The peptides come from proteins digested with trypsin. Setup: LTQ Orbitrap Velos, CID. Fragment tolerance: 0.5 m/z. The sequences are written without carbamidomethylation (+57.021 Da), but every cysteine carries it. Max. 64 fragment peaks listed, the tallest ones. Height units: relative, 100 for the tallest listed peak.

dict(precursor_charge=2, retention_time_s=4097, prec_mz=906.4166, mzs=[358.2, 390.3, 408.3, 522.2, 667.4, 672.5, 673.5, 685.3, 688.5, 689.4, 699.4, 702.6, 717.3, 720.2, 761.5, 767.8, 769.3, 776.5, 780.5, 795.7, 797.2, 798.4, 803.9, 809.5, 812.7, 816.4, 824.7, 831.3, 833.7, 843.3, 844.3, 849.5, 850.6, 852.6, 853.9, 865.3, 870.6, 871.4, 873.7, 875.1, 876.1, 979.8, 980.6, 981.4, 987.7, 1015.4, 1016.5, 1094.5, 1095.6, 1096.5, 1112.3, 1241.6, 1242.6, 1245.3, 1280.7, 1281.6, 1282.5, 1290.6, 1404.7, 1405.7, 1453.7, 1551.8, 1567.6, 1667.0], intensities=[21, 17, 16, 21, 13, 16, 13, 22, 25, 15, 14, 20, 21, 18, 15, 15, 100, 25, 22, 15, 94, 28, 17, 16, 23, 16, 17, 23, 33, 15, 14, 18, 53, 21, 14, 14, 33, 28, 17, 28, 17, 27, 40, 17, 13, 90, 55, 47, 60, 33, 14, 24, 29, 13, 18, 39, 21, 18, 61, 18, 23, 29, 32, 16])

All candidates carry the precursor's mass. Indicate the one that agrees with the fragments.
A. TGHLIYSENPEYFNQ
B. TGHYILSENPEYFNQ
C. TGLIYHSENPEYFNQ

Best fit: A

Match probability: 0.99
Peak identities:
ion	m/z
y3	408.3
b5	522.2
b6-H2O	667.4
b6	685.3
b13(2+)	776.5
y6	797.2
y6 isotope	798.4
b14(2+)	833.7
b9	1015.4
b9 isotope	1016.5
b10-H2O	1094.5
b10-NH3	1095.6
b10-NH3 isotope	1096.5
b11	1241.6
y10	1290.6
b12	1404.7
b12 isotope	1405.7
b13	1551.8